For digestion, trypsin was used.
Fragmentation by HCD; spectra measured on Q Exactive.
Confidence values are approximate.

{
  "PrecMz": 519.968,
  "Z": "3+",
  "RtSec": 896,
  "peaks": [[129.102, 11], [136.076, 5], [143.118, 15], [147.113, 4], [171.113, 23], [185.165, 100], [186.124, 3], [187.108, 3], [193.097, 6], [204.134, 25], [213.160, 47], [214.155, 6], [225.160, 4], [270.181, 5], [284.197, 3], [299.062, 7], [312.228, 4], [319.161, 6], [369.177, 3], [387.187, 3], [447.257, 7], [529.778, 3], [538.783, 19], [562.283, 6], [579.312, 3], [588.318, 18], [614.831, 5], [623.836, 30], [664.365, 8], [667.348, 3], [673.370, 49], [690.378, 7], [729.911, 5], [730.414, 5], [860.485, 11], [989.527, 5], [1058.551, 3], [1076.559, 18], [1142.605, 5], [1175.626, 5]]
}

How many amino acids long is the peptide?
Residue count: 15.

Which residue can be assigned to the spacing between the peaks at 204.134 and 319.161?
The separation is 115.027, consistent with asparagine (N) with deamidation at residue mass 115.027.

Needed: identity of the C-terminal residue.
Lysine (K)

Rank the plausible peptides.
#1 VIVAVSEGIKDKN[Deamidated]GK (99%)

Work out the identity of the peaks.
  185.165 a_2
  673.370 y_13 2+
  213.160 b_2
  623.836 y_12 2+
  204.134 y_2
  171.113 internal-VA
  538.783 y_10 2+
  1076.559 y_10
  588.318 y_11 2+
  143.118 internal-VA-CO
  129.102 y_1-H2O
  860.485 y_8
  664.365 y_13-H2O 2+
  690.378 y_6
  447.257 y_4
  319.161 y_3
  562.283 y_5
  614.831 y_12-H2O 2+
  270.181 internal-VAV
  1175.626 y_11
  989.527 y_9
  730.414 y_14 2+ 13C
  729.911 y_14 2+
  147.113 y_1
  312.228 b_3
  187.108 y_2-NH3
  579.312 y_11-H2O 2+
  529.778 y_10-H2O 2+
  284.197 internal-IVA
  1058.551 y_10-H2O
  186.124 y_2-H2O
  387.187 internal-AVSE

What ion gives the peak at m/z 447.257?
You are looking at y_4 at m/z 447.257, which corresponds to the last 4 residues (KNGK), charge 1+.